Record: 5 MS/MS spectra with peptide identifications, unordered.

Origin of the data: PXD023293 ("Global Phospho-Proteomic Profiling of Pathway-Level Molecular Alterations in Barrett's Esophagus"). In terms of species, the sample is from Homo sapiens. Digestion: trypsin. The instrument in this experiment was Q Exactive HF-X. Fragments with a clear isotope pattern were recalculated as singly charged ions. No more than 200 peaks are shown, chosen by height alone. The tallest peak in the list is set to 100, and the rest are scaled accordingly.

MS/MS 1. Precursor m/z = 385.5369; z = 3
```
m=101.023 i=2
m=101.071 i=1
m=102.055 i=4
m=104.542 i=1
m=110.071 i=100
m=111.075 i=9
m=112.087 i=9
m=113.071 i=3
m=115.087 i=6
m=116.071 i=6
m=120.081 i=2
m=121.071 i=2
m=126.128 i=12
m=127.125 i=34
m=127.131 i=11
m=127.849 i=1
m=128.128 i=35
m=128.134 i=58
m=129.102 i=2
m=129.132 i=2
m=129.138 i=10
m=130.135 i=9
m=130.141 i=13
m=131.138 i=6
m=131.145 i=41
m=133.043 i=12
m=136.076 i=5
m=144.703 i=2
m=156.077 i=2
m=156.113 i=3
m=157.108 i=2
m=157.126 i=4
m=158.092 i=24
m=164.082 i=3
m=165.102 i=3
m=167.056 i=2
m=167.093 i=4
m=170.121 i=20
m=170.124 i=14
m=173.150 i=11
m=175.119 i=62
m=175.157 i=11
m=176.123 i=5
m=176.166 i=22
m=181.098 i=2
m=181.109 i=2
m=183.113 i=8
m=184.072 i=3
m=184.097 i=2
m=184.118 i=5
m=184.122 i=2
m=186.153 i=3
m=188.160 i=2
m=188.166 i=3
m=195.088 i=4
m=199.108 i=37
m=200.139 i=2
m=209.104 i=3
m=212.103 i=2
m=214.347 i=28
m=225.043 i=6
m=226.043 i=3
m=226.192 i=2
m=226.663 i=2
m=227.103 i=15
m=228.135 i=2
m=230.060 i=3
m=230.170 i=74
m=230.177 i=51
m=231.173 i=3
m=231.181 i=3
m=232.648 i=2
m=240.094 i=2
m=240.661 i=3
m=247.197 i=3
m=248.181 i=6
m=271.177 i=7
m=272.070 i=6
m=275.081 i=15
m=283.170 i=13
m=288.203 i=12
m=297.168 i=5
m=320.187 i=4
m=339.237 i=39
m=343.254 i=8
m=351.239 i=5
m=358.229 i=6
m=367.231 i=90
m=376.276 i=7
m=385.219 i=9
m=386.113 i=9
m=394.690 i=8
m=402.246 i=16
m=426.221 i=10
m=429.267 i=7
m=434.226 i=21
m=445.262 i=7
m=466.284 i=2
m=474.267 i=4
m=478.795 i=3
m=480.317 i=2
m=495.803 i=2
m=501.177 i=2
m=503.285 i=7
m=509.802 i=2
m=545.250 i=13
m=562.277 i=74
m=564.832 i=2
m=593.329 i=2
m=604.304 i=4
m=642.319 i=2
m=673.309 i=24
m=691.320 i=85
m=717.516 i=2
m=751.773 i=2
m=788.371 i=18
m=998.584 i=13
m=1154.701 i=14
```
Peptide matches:
1) [+229.1629]-HPEC[+57.0215]NLR | very high, 99%
Modifications: a TMT 6/10/11-plex tag on the N-terminus and carbamidomethylation on C4; Precursor mass error: +2.0 ppm; Source protein: NACHT, LRR and PYD domains-containing protein 2 (NLRP2, Q9NX02)
Matched peaks:
y1: 175.12
y2: 288.20
y3: 402.25
y4: 562.28
y5: 691.32
y6: 788.37
y6^2: 394.69
b1: 367.23
b2^2: 232.65
b3: 593.33
b3^2: 297.17
y1-H2O: 157.11
y1-NH3: 158.09
y2-NH3: 271.18
y4-NH3: 545.25
y5-H2O: 673.31
a1: 339.24
internal-PE-CO: 199.11
internal-NL-CO: 200.14
internal-PE: 227.10
internal-NL: 228.14
internal-C[+57.0215]N: 275.08
internal-PEC[+57.0215]N: 501.18
immonium E: 102.06
immonium H: 110.07
immonium R-NH3: 112.09
immonium C(cam): 133.04
tag ion: 230.17
reporter ion: 126.13
reporter ion: 127.13
reporter ion: 127.13
reporter ion: 128.13
reporter ion: 128.13
reporter ion: 129.13
reporter ion: 129.14
reporter ion: 130.14
reporter ion: 130.14
reporter ion: 131.14
reporter ion: 131.15
immonium H+i: 111.08
y1+i: 176.12
tag ion+i: 231.17

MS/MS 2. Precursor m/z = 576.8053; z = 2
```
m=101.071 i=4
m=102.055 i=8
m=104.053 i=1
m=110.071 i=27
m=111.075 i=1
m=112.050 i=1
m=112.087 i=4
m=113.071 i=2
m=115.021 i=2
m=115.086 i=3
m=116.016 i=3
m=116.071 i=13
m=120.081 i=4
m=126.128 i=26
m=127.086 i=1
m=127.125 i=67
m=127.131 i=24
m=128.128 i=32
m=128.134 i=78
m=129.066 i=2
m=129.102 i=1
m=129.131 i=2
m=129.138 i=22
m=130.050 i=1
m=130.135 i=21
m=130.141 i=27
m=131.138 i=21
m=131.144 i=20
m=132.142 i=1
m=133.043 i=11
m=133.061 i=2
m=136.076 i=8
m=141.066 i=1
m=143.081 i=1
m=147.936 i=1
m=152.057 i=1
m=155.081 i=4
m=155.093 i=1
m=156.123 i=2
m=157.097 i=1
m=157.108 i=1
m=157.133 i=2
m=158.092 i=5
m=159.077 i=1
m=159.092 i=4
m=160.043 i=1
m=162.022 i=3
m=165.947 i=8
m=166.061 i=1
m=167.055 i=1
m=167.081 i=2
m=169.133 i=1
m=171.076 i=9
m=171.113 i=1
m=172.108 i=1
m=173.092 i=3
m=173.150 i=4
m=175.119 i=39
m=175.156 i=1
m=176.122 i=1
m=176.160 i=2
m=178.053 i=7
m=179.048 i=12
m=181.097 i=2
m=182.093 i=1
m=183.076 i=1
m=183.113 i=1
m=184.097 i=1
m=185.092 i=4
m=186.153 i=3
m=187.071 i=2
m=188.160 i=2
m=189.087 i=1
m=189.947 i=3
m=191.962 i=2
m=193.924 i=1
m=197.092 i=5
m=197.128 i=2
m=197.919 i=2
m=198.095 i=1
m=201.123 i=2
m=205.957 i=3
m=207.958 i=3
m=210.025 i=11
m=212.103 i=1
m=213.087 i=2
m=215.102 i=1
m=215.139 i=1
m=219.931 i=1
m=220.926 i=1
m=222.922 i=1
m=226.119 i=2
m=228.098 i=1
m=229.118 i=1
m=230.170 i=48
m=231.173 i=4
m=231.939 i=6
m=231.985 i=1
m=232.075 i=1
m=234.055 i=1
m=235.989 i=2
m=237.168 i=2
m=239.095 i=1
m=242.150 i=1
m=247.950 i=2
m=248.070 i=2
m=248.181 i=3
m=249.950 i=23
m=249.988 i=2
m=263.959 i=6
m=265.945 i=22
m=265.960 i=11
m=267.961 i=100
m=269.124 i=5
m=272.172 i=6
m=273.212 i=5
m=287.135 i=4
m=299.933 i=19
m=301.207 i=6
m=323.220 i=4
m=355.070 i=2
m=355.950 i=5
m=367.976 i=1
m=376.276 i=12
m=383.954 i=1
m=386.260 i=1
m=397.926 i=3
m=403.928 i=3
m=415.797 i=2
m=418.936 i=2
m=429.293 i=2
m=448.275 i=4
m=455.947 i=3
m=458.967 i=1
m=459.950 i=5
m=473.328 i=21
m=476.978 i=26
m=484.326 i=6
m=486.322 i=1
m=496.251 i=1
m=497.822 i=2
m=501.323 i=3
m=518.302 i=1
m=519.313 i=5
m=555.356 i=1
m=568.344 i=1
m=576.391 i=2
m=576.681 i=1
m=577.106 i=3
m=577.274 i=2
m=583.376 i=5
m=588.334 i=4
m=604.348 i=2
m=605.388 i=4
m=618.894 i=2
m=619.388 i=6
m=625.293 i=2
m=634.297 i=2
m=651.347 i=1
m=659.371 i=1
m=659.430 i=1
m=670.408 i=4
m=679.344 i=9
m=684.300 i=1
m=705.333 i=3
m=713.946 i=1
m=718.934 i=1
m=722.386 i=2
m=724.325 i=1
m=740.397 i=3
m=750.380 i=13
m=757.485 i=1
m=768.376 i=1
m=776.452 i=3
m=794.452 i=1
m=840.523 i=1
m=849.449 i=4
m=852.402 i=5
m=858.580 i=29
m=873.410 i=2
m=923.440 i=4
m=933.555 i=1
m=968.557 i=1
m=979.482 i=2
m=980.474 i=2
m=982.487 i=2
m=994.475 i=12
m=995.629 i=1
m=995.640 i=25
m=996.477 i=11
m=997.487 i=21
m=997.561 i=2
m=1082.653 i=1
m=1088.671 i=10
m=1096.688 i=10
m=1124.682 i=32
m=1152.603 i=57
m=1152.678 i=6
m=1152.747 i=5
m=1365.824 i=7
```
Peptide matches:
1) [+229.1629]-AFAC[+57.0215]AVER | high, 90%
Modifications: a TMT 6/10/11-plex tag on the N-terminus and carbamidomethylation on C4; Precursor mass error: +0.0 ppm; Source protein: Carbohydrate deacetylase (YDJC, A8MPS7)
Matched peaks:
y1: 175.12
y5: 634.30
y6: 705.33
y7: 852.40
b1: 301.21
b2: 448.28
b3: 519.31
b4: 679.34
b5: 750.38
b6: 849.45
y1-H2O: 157.11
y1-NH3: 158.09
y2-NH3: 287.14
a1: 273.21
a4: 651.35
a5: 722.39
prec: 1152.60
immonium E: 102.06
immonium R-NH3: 112.09
immonium F: 120.08
immonium C(cam): 133.04
tag ion: 230.17
reporter ion: 126.13
reporter ion: 127.13
reporter ion: 127.13
reporter ion: 128.13
reporter ion: 128.13
reporter ion: 129.13
reporter ion: 129.14
reporter ion: 130.14
reporter ion: 130.14
reporter ion: 131.14
reporter ion: 131.14
reporter ion+i: 132.14
y1+i: 176.12
tag ion+i: 231.17

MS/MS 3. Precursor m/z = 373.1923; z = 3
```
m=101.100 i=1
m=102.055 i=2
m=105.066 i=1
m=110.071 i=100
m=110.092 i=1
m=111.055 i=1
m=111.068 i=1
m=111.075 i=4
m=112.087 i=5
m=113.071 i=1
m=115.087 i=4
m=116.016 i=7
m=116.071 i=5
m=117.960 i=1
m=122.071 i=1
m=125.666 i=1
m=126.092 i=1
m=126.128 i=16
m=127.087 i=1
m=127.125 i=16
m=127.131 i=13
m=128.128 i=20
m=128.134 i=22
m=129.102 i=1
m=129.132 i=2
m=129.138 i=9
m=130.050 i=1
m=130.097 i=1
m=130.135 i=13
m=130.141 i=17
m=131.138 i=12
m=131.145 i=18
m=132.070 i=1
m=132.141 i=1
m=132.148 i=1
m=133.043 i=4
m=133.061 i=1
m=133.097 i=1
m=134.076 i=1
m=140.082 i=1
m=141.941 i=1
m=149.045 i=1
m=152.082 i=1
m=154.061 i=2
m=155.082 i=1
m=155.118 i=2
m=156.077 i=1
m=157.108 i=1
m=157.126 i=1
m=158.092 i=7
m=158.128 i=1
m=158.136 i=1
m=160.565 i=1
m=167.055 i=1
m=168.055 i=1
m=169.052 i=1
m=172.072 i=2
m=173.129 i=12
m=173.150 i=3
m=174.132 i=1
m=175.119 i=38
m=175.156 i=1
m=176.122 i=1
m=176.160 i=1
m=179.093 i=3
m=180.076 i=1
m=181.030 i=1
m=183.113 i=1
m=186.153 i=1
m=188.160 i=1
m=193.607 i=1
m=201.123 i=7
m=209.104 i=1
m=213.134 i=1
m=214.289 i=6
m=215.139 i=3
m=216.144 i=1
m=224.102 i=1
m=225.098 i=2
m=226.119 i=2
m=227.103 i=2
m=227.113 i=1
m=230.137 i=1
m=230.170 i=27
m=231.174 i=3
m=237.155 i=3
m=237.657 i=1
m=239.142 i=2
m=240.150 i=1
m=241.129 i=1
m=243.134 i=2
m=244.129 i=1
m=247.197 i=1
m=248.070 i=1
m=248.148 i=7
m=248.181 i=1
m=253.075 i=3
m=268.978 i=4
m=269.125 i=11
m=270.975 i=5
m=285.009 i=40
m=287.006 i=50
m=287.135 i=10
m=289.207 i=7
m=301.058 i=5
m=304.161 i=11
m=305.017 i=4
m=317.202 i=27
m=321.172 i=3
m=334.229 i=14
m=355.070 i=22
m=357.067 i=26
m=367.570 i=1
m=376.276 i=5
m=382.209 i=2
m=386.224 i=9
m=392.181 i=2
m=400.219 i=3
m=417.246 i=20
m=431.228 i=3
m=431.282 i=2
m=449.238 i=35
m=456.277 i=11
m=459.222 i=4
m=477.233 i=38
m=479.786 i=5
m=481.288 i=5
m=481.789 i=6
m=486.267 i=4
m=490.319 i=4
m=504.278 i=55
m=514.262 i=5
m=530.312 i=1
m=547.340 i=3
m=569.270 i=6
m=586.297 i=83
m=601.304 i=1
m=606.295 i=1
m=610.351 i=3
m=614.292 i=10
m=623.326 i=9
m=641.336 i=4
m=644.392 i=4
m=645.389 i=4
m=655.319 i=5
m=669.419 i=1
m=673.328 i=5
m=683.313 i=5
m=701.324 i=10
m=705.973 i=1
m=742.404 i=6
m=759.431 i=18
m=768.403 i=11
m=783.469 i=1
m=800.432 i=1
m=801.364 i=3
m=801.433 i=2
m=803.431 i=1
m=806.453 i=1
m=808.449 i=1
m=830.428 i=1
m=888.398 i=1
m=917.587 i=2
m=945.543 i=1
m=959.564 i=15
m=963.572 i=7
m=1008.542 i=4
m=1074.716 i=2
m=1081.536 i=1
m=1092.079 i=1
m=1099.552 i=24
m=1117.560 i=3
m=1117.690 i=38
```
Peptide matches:
1) [+229.1629]-SC[+57.0215]HSLER | very high, 99%
Modifications: a TMT 6/10/11-plex tag on the N-terminus and carbamidomethylation on C2; Precursor mass error: +0.2 ppm; Source protein: F-box/LRR-repeat protein 20 (FBXL20, Q96IG2)
Matched peaks:
y1: 175.12
y2: 304.16
y3: 417.25
y4: 504.28
y5: 641.34
y5^2: 321.17
y6: 801.36
b1: 317.20
b2: 477.23
b3: 614.29
b4: 701.32
y1-H2O: 157.11
y1-NH3: 158.09
y2-NH3: 287.14
y3-NH3: 400.22
y4-H2O: 486.27
y4-NH3^2: 244.13
y5-H2O: 623.33
y6-H2O^2: 392.18
b2-H2O: 459.22
b4-H2O: 683.31
a1: 289.21
a2: 449.24
a3: 586.30
a4: 673.33
prec: 1117.56
internal-SL-CO: 173.13
internal-SL-H2O: 183.11
internal-SL: 201.12
internal-LE-CO: 215.14
internal-HS: 225.10
internal-LE: 243.13
immonium E: 102.06
immonium H: 110.07
immonium R-NH3: 112.09
immonium C(cam): 133.04
tag ion: 230.17
reporter ion: 126.13
reporter ion: 127.13
reporter ion: 127.13
reporter ion: 128.13
reporter ion: 128.13
reporter ion: 129.13
reporter ion: 129.14
reporter ion: 130.14
reporter ion: 130.14
reporter ion: 131.14
reporter ion: 131.15
reporter ion+i: 132.14
reporter ion+i: 132.15
internal-SL-CO+i: 174.13
y1+i: 176.12
internal-LE-CO+i: 216.14
tag ion+i: 231.17

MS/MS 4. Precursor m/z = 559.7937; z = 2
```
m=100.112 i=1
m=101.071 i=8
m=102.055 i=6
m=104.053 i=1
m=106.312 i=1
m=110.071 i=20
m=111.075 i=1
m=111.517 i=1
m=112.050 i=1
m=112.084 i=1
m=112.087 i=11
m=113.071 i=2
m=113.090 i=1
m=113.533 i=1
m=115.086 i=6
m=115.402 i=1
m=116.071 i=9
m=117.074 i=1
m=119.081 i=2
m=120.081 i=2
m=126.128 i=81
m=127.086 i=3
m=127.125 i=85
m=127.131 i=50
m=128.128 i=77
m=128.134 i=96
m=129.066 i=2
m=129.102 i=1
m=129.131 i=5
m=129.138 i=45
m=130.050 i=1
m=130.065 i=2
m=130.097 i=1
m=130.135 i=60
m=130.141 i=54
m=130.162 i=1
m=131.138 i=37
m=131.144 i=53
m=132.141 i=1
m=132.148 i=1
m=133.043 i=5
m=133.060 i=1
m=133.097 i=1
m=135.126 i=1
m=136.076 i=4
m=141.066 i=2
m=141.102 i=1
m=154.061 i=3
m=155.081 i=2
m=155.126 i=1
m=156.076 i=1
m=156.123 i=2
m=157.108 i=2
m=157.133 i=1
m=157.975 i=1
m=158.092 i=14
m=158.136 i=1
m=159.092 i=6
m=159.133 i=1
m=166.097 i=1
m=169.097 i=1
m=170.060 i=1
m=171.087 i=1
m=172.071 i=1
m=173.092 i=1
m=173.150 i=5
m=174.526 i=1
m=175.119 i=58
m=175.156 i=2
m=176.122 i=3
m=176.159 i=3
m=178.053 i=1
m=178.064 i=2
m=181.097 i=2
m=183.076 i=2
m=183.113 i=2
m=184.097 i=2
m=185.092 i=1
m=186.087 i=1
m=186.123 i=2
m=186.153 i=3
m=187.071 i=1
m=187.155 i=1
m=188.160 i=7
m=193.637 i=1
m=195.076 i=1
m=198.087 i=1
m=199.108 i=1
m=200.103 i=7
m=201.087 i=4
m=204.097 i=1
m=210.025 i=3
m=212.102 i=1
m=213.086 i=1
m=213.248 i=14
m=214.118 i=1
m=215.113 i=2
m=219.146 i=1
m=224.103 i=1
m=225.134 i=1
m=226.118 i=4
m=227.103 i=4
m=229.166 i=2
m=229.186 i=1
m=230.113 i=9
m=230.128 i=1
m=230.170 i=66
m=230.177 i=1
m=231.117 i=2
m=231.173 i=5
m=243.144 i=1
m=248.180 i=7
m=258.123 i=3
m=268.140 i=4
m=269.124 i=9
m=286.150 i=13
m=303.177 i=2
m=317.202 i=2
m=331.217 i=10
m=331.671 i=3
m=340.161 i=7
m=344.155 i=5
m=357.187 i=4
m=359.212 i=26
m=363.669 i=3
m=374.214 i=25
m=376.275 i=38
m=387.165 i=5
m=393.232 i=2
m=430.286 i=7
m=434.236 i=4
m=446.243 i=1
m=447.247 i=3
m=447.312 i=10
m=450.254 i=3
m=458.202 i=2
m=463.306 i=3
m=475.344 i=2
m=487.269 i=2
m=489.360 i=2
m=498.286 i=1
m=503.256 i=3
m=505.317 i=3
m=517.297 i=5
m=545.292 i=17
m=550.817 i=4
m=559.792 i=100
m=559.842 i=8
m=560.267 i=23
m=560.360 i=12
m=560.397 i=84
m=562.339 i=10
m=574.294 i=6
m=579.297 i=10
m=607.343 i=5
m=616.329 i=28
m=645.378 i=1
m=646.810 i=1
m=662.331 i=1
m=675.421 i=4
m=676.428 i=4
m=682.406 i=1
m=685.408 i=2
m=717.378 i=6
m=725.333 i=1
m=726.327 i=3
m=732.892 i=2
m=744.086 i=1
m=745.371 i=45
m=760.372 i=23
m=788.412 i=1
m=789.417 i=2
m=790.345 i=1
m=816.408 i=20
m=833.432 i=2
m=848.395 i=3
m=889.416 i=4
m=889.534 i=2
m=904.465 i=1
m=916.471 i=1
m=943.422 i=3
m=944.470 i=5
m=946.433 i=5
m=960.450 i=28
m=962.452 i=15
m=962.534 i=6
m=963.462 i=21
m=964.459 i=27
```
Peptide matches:
1) [+229.1629]-EWAEAQR | very high, 98%
Modifications: a TMT 6/10/11-plex tag on the N-terminus; Precursor mass error: +0.8 ppm; Source protein: Laminin subunit alpha-3 (LAMA3, Q16787)
Matched peaks:
y1: 175.12
y2: 303.18
y3: 374.21
y4: 503.26
y5: 574.29
y6: 760.37
b1: 359.21
b2: 545.29
b3: 616.33
b4: 745.37
b5: 816.41
b6: 944.47
y1-H2O: 157.11
y1-NH3: 158.09
y2-NH3: 286.15
y3-NH3: 357.19
a1: 331.22
a2: 517.30
a4: 717.38
a5: 788.41
a6: 916.47
prec^2: 559.79
internal-WAE: 387.17
internal-WAEA: 458.20
immonium Q: 101.07
immonium E: 102.06
immonium R-NH3: 112.09
immonium W: 159.09
tag ion: 230.17
reporter ion: 126.13
reporter ion: 127.13
reporter ion: 127.13
reporter ion: 128.13
reporter ion: 128.13
reporter ion: 129.13
reporter ion: 129.14
reporter ion: 130.14
reporter ion: 130.14
reporter ion: 131.14
reporter ion: 131.14
immonium R-NH3+i: 113.09
reporter ion+i: 132.14
reporter ion+i: 132.15
y1+i: 176.12
tag ion+i: 231.17

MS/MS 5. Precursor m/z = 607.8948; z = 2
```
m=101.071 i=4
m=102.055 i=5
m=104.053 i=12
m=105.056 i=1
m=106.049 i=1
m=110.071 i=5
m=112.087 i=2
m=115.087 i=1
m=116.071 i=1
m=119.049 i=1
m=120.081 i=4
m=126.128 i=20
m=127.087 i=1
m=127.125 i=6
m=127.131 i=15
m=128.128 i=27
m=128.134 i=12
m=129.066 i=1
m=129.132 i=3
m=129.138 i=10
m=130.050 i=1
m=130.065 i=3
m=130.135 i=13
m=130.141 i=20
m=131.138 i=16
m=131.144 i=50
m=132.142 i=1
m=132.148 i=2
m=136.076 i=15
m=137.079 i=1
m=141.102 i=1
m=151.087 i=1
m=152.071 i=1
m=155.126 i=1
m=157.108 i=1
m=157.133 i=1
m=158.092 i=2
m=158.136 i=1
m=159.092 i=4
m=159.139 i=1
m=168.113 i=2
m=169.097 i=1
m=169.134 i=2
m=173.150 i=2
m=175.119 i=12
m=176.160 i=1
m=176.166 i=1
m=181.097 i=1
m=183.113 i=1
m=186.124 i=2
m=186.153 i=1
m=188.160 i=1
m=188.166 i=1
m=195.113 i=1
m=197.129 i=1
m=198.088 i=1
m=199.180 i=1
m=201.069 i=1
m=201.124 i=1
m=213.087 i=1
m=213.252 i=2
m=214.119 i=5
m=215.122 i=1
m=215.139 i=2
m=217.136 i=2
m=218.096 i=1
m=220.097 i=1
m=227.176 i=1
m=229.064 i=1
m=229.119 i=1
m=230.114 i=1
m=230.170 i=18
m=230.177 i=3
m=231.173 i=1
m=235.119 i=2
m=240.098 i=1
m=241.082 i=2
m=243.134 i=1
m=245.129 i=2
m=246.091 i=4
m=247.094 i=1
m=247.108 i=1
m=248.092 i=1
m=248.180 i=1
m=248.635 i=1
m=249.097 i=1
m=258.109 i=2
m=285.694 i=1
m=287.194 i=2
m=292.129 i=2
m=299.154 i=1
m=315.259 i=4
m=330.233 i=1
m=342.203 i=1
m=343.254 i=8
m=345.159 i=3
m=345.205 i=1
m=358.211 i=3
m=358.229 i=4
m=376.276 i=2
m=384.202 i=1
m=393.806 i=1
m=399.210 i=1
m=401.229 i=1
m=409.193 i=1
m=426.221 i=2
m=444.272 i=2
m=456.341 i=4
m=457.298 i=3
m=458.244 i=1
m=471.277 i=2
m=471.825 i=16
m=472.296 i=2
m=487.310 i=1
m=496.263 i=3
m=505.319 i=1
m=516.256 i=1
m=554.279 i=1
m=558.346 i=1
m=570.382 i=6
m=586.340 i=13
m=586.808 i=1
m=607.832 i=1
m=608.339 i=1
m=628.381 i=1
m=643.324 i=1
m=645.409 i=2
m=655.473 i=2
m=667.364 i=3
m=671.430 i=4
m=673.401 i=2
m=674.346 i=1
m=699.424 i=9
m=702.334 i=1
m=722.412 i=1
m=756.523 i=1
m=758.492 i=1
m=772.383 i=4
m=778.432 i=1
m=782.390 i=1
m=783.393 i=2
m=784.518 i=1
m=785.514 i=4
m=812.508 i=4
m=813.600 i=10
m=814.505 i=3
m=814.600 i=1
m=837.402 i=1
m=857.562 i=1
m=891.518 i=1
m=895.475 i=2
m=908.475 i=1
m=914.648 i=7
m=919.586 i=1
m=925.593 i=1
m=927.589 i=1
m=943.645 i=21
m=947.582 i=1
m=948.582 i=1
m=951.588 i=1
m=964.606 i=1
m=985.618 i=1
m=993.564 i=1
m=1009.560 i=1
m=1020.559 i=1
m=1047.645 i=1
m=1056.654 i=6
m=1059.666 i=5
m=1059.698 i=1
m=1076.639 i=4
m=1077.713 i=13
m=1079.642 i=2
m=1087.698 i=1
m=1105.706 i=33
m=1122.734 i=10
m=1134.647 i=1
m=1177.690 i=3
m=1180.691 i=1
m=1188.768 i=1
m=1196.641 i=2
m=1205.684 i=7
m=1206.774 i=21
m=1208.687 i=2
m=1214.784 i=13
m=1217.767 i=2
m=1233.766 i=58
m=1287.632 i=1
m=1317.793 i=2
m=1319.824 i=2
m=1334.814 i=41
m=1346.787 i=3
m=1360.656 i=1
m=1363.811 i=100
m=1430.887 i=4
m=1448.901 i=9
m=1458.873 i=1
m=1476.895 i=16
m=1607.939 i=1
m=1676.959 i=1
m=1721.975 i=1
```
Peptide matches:
1) [+229.1629]-QVLPFLLR | high, 90%
Modifications: a TMT 6/10/11-plex tag on the N-terminus; Precursor mass error: +0.1 ppm; Source protein: TATA-binding protein-associated factor 172 (BTAF1, O14981)
Matched peaks:
y1: 175.12
y5: 645.41
y6: 758.49
y7: 857.56
b1: 358.23
b2: 457.30
b3: 570.38
b5: 814.51
b6: 927.59
y1-H2O: 157.11
y1-NH3: 158.09
y5-NH3: 628.38
a1: 330.23
prec: 1214.78
immonium Q: 101.07
immonium R-NH3: 112.09
immonium F: 120.08
tag ion: 230.17
reporter ion: 126.13
reporter ion: 127.13
reporter ion: 127.13
reporter ion: 128.13
reporter ion: 128.13
reporter ion: 129.13
reporter ion: 129.14
reporter ion: 130.14
reporter ion: 130.14
reporter ion: 131.14
reporter ion: 131.14
reporter ion+i: 132.14
reporter ion+i: 132.15
tag ion+i: 231.17